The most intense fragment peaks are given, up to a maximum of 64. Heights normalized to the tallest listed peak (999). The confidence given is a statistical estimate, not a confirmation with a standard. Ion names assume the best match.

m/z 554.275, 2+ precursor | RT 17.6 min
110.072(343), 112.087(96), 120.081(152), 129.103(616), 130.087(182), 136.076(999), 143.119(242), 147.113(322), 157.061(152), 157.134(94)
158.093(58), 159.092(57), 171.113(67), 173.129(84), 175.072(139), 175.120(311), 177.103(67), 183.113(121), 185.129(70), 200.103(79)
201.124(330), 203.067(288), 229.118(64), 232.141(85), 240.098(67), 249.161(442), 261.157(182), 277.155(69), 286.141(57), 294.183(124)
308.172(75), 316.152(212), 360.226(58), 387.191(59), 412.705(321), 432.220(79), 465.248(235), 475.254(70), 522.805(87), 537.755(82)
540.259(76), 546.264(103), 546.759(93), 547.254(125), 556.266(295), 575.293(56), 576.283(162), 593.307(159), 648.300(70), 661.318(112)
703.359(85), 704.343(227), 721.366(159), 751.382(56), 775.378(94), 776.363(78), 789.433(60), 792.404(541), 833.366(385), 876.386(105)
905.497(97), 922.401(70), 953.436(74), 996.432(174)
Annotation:
m/z 120.081: imm. F
m/z 129.103: y1-H2O
m/z 130.087: y1-NH3
m/z 147.113: y1
m/z 175.072: a2
m/z 203.067: b2
m/z 277.155: y2-NH3
m/z 294.183: y2
m/z 316.152: b3
m/z 387.191: b4
m/z 465.248: y4
m/z 576.283: y5-NH3
m/z 593.307: y5
m/z 704.343: y6-NH3
m/z 721.366: y6
m/z 775.378: y7-NH3
m/z 792.404: y7
Top candidate: SDIAQQGNFK
Chance of being right: 99%
Not ruled out: none close
Modifications: none | Elemental formula: C47H74N14O17 | Theoretical neutral mass: 1106.5356 Da | Share of listed intensity explained: 35% | Bonds covered: 7 of 9 | Order taken from the database: S1-D2, G7-N8

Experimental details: enzyme=trypsin. The peptide ions were fragmented by HCD.